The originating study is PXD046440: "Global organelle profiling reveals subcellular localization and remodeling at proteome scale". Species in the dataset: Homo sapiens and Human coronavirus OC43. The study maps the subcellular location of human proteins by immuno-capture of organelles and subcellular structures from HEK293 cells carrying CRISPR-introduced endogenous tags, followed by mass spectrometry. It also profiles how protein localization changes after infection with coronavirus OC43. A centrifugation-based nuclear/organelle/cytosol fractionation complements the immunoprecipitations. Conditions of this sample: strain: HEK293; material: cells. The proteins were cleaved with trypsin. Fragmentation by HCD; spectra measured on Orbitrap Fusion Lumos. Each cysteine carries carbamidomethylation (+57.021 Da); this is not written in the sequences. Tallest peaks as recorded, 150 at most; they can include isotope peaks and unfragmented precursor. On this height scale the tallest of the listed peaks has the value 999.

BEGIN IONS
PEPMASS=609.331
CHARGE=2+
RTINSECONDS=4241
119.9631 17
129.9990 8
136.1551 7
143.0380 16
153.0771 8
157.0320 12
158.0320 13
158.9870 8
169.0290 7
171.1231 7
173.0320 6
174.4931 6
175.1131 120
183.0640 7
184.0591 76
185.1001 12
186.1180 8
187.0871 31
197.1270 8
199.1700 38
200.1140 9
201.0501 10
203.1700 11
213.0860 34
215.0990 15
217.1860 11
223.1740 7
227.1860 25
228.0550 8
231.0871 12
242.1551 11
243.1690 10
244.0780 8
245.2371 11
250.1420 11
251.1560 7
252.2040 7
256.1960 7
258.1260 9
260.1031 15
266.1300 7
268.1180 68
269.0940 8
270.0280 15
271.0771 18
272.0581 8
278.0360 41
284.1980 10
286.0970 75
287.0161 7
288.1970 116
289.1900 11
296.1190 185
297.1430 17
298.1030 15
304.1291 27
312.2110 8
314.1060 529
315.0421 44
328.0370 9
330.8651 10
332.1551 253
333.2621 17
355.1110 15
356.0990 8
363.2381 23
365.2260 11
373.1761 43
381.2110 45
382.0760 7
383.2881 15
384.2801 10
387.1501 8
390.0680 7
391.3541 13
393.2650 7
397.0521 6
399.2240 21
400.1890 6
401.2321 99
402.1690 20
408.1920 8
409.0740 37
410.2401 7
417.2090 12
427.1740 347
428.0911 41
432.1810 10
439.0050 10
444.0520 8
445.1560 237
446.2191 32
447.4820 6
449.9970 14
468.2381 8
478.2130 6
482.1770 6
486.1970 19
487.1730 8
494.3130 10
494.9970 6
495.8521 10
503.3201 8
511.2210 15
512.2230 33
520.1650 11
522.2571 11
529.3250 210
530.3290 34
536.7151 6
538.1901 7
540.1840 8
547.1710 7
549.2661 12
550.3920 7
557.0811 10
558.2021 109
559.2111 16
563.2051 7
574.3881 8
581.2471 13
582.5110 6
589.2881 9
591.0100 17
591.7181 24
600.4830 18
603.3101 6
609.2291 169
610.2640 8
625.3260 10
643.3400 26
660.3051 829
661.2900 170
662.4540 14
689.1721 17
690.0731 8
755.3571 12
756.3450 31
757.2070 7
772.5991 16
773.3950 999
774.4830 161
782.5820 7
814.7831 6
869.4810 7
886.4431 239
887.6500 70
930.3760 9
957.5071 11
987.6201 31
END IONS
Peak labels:
175.1131,y_1
288.1970,y_2
332.1551,b_3
446.2191,b_4
558.2021,b_5-NH3
559.2111,b_5-NH3 isotope
869.4810,y_7-NH3
Assignment: MSLNELEILR
Certainty: fairly high, 90%
Could also be: none
Formula: C52H92N14O17S | Bond coverage: 4 of 9 | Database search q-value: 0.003 | Protein match: Coiled-coil domain-containing protein 146 (CCDC146, Q8IYE0) | Location: 548-557 | Species: Homo sapiens | Neutral mass: 1216.647 Da | Order taken from the database: M1-L3, E5-I8